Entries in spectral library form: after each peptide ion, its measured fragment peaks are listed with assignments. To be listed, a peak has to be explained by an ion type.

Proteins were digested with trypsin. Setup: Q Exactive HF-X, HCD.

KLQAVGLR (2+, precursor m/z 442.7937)
101.073 8 immonium Q
101.109 9 a1
175.121 29 y1
224.179 8 b2-H2O
242.189 14 b2
313.192 15 LQA internal
434.279 16 prec-NH3++
515.337 46 y5
626.373 11 y6-NH3
643.396 100 y6
756.483 73 y7
Assignment confidence: 0.99